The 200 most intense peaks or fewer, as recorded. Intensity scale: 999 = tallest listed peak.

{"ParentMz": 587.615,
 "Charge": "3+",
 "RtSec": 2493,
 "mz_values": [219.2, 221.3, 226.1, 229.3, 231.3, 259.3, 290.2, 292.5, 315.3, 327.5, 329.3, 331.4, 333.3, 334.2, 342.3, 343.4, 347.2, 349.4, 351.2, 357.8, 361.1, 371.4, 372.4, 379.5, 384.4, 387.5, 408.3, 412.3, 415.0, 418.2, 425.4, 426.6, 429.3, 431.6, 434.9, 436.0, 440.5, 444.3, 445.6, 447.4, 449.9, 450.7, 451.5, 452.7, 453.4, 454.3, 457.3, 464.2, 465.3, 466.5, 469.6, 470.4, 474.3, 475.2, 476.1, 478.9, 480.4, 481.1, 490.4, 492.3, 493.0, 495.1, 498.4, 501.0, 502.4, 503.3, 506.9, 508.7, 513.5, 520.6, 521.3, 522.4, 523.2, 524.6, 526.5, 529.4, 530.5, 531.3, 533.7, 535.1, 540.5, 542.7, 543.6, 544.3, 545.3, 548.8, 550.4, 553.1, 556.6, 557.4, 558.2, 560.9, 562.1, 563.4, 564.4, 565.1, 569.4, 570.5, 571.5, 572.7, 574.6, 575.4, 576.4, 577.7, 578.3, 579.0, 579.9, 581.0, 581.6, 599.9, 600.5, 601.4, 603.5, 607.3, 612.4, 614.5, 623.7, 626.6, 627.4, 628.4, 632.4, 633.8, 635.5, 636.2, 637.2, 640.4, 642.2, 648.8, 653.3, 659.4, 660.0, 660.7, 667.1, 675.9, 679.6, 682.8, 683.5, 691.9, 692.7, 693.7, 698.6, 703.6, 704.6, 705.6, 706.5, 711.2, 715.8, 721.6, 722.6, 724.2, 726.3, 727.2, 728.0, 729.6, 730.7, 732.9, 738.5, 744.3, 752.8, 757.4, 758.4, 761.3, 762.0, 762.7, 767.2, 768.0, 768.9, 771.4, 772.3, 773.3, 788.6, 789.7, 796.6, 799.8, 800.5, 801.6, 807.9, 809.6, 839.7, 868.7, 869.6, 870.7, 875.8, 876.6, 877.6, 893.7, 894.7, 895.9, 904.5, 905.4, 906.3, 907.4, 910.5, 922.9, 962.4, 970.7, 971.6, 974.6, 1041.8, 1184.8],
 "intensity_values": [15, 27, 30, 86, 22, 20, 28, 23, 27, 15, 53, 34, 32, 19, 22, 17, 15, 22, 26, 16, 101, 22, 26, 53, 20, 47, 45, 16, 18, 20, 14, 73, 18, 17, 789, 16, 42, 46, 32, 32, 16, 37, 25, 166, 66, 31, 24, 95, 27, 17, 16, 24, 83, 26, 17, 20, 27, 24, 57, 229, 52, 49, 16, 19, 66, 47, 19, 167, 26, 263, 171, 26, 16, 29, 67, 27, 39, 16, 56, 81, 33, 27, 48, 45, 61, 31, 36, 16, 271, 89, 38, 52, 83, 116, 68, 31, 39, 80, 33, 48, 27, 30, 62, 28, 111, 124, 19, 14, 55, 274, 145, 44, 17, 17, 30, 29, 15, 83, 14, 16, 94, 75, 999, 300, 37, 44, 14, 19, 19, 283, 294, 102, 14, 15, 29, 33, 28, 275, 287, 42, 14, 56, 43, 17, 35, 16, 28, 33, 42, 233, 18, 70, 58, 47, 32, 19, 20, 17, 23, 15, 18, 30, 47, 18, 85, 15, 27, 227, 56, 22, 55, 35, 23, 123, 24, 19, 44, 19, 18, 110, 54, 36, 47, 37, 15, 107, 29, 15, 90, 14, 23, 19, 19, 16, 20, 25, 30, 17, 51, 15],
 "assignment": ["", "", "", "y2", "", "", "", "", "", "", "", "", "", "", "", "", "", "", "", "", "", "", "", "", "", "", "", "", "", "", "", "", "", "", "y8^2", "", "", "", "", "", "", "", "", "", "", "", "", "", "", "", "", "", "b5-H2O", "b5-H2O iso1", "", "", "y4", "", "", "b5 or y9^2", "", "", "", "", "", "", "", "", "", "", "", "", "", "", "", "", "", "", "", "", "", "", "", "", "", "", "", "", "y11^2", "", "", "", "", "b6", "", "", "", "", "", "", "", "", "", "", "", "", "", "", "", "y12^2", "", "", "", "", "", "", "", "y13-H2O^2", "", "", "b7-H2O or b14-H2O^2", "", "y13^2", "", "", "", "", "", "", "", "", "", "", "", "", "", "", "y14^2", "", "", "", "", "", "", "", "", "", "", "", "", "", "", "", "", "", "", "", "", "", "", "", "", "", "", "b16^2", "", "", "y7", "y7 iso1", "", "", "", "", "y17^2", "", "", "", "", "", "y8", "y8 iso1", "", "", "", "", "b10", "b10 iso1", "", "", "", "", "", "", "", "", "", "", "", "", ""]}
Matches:
  YGSALASAGDPGHPNHPL (confident)
Elemental formula: C77H113N23O25
Matched intensity: 34%
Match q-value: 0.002
Specificity: one end was not made by the enzyme

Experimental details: Organism(s): Homo sapiens. Protease used: trypsin. Measured on LTQ Orbitrap Velos (CID). Fragment tolerance: 0.5 m/z.